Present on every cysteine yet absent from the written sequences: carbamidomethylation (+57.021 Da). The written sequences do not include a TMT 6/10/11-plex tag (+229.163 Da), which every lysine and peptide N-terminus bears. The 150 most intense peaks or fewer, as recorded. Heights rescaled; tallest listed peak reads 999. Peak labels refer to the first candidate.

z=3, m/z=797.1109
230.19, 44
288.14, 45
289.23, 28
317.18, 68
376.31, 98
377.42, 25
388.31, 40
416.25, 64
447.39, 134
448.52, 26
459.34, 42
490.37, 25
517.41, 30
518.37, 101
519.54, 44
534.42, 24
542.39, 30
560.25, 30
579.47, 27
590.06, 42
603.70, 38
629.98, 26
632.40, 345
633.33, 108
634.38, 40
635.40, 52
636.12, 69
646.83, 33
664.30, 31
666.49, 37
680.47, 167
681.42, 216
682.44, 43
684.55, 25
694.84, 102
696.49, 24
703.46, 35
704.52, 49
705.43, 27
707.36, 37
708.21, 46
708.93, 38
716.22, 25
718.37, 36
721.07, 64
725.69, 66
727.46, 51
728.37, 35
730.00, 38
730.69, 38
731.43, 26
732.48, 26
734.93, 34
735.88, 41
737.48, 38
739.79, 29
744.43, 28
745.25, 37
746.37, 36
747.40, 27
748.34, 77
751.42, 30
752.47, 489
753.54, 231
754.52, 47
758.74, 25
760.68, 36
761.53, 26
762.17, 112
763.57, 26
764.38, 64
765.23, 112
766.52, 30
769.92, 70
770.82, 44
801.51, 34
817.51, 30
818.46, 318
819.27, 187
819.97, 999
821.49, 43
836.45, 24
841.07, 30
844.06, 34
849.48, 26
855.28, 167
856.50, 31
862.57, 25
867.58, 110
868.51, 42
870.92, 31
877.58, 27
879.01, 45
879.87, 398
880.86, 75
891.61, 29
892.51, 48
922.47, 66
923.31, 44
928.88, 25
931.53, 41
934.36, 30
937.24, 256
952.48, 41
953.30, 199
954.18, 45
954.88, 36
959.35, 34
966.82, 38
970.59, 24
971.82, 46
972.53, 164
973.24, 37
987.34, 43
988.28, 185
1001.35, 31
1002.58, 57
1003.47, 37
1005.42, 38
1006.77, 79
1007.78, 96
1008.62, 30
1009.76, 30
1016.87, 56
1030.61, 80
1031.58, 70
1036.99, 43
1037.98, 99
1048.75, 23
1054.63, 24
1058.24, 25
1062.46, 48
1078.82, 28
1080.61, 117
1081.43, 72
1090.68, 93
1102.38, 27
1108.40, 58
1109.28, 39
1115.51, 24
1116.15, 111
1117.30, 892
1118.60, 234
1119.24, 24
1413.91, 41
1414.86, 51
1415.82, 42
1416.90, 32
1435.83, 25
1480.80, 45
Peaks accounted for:
y1	376.31
y2	447.39
y3	518.37
y4	681.42
y5	752.47
y6	867.58
y7	1030.61
y8++	694.84
y9++	730.00
y11++	844.06
y12++	879.87
y13++	937.24
b1	317.18
b2	416.25
b3	517.41
b4	632.40
b5	703.46
b6	818.46
b7	931.53
b8	1002.58
b9++	680.47
b10++	762.17
b12++	855.28
b15++	1007.78
y6-H2O	849.48
a2	388.31
y1 isotope	377.42
y2 isotope	448.52
y3 isotope	519.54
b4 isotope	633.33
y4 isotope	682.44
y5 isotope	753.54
b6 isotope	819.27
y6 isotope	868.51
b8 isotope	1003.47
ID: SVTDADLAKYDAYAAK (prob. 99%)
Modifications: only the fixed ones | Formula: C99[13C]12H176N21[15N]3O33 | Share of listed intensity explained: 38% | Bond coverage: 15 of 15

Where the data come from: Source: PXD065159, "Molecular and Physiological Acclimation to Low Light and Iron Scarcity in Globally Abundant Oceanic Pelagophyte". Species: Pelagomonas calceolata. Sample conditions: strain: CCMP1756; material: cells; medium: Aquil synthetic seawater; mixed conditions: iron replete, deplete and resupply at high and low light, day and night, plus pooled reference; fraction: 9. The proteins had been digested by trypsin. Acquisition details: instrument LTQ Orbitrap Velos, fragmentation CID. Fragment tolerance: 0.5 m/z.